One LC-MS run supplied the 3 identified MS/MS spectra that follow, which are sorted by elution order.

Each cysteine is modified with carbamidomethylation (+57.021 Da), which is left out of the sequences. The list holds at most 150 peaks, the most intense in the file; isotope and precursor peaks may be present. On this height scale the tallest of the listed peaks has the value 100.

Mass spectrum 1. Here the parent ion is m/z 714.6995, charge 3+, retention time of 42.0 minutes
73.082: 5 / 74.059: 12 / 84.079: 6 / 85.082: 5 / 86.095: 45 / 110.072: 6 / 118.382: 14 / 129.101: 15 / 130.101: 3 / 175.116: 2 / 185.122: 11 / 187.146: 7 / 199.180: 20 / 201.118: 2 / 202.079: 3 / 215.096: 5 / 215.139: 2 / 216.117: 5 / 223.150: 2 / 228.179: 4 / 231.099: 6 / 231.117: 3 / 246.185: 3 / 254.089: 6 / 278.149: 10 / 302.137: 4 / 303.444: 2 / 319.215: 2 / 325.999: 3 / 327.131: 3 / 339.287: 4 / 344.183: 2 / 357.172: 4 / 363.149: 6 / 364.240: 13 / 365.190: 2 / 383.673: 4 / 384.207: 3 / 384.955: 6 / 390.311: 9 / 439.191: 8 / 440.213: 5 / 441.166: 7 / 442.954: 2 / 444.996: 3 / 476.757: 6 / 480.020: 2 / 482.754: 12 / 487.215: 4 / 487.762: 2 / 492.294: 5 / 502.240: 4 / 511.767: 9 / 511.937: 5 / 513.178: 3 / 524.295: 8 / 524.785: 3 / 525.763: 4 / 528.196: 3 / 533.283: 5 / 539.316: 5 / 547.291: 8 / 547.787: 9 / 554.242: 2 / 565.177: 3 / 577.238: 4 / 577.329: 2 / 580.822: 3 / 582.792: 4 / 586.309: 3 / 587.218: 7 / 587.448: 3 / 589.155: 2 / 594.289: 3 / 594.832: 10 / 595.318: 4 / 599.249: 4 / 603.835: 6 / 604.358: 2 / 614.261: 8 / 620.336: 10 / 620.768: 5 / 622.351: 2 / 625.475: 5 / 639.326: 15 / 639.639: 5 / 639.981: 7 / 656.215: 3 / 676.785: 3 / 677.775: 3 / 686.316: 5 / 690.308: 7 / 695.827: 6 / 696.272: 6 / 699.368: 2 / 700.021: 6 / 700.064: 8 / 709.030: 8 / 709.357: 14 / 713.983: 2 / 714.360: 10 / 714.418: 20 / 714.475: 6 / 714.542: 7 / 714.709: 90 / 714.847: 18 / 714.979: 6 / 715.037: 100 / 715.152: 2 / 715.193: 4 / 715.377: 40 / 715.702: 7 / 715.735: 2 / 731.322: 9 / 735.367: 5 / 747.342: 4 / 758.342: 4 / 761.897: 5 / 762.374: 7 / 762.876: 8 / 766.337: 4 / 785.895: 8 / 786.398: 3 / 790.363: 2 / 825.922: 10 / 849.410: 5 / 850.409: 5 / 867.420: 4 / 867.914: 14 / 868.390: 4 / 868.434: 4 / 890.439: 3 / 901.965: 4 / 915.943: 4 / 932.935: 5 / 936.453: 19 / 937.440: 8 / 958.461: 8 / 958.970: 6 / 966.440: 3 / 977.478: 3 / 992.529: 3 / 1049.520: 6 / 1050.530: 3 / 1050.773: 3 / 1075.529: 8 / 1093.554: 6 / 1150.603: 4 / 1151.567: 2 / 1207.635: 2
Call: LIHDDKGNVTISNDGATIMK 99%
From protein: T-complex protein 1 subunit eta (L484_018697, W9S7B2)
Fragment assignments: 74.059 (y1²⁺), 86.095 (imm. L/I), 110.072 (imm. H), 129.101 (y1-H2O), 199.180 (a2), 278.149 (y2), 364.240 (b3), 487.762 (b9-H2O²⁺), 492.294 (y4), 547.291 (b10²⁺), 547.787 (b10²⁺ M+1), 594.289 (b5), 594.832 (b11-H2O²⁺), 595.318 (b11-NH3²⁺), 603.835 (b11²⁺), 620.336 (y6), 709.030 (prec-NH3³⁺), 735.367 (y7), 762.374 (b7-NH3), 825.922 (b16²⁺), 849.410 (y8), 867.420 (b17-H2O²⁺), 867.914 (b17-NH3²⁺), 936.453 (y9), 958.461 (y18²⁺), 958.970 (y18²⁺ M+1), 992.529 (b9), 1049.520 (y10), 1050.530 (y10 M+1), 1093.554 (b10)

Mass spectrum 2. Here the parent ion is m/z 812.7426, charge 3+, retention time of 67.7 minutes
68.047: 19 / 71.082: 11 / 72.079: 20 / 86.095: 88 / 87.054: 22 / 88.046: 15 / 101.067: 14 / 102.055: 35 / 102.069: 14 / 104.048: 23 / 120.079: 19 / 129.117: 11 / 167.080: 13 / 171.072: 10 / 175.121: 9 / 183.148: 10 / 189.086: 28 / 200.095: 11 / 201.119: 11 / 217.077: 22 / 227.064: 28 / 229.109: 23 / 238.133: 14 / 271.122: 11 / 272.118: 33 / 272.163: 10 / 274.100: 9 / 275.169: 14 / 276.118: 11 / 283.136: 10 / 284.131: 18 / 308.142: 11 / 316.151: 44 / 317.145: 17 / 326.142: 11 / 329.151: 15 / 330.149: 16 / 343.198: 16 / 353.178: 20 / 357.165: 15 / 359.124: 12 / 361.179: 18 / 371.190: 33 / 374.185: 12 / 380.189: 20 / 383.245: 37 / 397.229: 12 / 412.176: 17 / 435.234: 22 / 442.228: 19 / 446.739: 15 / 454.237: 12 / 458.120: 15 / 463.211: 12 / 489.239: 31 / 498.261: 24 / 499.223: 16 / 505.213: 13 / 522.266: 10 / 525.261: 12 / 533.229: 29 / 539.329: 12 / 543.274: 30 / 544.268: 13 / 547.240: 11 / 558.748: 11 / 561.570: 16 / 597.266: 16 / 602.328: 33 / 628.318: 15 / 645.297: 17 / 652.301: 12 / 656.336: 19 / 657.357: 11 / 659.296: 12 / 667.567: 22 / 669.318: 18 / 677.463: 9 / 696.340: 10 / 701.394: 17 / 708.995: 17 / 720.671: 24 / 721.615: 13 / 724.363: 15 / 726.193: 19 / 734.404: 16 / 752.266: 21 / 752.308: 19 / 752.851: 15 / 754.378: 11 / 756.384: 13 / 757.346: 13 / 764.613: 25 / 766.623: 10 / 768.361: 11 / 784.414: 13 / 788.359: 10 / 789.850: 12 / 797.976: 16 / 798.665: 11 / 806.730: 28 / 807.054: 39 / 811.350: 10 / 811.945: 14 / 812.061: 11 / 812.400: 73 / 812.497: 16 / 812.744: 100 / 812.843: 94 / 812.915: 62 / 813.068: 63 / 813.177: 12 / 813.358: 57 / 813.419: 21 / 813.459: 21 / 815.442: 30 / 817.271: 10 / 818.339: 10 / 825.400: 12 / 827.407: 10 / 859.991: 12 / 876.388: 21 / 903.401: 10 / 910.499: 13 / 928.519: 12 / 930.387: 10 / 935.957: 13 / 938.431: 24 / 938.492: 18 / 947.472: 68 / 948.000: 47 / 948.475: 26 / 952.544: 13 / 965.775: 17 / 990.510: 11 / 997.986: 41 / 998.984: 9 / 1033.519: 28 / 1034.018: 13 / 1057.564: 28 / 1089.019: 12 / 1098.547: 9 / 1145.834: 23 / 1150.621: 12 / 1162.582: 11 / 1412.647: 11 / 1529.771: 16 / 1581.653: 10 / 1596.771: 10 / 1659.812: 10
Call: IGAEATPNALGMEDNDIIEVHVK 90%
From protein: Rad60/SUMO-like domain-containing protein (L484_017340, W9RRP1)
Fragment assignments: 72.079 (imm. V), 86.095 (imm. L/I), 87.054 (imm. N), 102.055 (imm. E), 283.136 (internal PNA), 343.198 (a4), 353.178 (b4-H2O), 371.190 (b4), 383.245 (y3), 442.228 (b5), 525.261 (b6-H2O), 543.274 (b6), 754.378 (b8), 806.730 (prec-H2O³⁺), 807.054 (prec-NH3³⁺), 825.400 (b9), 910.499 (a10), 938.492 (b10), 947.472 (y17²⁺), 952.544 (y8), 997.986 (y18²⁺), 1033.519 (y19²⁺), 1034.018 (y19²⁺ M+1), 1089.019 (y20-H2O²⁺), 1581.653 (b16-H2O)
Probably mixed in: SEVFSTAADGQTSVEINVLQGER [z=3] - 316.151 (b3), 361.179 (y3), 489.239 (y4), 701.394 (y6), 928.519 (y8), 1057.564 (y9)

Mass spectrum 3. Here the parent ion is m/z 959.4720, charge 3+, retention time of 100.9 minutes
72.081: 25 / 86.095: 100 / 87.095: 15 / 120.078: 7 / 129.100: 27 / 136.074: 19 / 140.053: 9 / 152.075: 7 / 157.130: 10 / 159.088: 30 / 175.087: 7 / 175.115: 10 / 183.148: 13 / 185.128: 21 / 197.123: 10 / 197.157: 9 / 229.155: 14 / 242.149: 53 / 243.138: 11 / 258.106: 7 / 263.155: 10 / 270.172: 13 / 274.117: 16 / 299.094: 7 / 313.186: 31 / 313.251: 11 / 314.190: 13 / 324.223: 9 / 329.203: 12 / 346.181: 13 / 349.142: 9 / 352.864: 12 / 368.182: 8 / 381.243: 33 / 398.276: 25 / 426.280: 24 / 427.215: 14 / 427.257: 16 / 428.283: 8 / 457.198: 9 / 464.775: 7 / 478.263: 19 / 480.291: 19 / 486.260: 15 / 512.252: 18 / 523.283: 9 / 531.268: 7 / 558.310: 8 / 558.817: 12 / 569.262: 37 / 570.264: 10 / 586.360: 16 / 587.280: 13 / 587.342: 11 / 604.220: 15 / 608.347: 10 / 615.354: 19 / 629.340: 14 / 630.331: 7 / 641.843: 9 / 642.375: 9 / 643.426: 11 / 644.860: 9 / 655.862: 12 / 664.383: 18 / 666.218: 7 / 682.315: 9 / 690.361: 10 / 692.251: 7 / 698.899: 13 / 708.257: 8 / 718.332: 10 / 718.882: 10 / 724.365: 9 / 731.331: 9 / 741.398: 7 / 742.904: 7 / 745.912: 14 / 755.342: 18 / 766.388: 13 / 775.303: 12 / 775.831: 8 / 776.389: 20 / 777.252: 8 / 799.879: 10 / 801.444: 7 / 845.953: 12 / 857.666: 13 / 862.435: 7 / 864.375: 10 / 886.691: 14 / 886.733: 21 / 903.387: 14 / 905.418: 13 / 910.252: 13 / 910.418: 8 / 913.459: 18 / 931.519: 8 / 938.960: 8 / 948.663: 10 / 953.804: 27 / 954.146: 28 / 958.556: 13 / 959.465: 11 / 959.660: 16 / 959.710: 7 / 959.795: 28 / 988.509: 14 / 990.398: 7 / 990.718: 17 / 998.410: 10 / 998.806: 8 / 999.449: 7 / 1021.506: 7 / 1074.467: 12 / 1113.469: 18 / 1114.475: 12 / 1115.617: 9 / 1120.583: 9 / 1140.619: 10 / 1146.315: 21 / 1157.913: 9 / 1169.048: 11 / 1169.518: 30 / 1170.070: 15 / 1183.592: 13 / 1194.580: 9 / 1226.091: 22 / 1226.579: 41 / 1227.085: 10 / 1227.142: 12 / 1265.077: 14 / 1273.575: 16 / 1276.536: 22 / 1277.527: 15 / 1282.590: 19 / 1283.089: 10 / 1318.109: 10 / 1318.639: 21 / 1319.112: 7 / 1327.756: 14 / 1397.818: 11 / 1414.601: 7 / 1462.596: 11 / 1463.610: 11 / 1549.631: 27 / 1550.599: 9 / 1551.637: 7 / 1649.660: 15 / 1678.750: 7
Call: AGIALNSNFVKLVSWYDNEWGYSSR 99%
From protein: Glyceraldehyde-3-phosphate dehydrogenase (L484_006727, W9RTC6)
Fragment assignments: 72.081 (imm. V), 86.095 (imm. L/I), 120.078 (imm. F), 136.074 (imm. Y), 159.088 (imm. W), 175.115 (y1), 242.149 (b3), 313.186 (b4), 314.190 (b4 M+1), 428.283 (internal KLVS), 512.252 (y4), 523.283 (b6-NH3), 558.310 (b11²⁺), 569.262 (y5), 570.264 (y5 M+1), 655.862 (b13-NH3²⁺), 664.383 (b13²⁺), 698.899 (b14-H2O²⁺), 724.365 (b8-NH3), 741.398 (b8), 755.342 (y6), 775.303 (y12²⁺), 953.804 (prec-NH3³⁺), 954.146 (prec-NH3³⁺ M+1), 959.465 (prec³⁺), 959.795 (prec³⁺ M+1), 988.509 (b18-NH3²⁺), 998.410 (y8), 1113.469 (y9), 1114.475 (y9 M+1), 1115.617 (b11), 1169.048 (y19²⁺), 1226.091 (y20²⁺), 1276.536 (y10), 1282.590 (y21²⁺), 1283.089 (y21²⁺ M+1), 1318.109 (y22²⁺), 1327.756 (b13), 1462.596 (y11), 1463.610 (y11 M+1), 1549.631 (y12)

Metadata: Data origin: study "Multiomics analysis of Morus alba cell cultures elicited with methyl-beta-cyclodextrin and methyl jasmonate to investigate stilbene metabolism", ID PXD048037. Sampled organism(s): Morus alba. The sample: material: suspension culture cells; extract: total protein, phenol extraction, tryptic digest; treatment: control (unelicited); time: 72 h. Digestion: trypsin. These are CID spectra acquired on 6550 iFunnel Q-TOF LC/MS.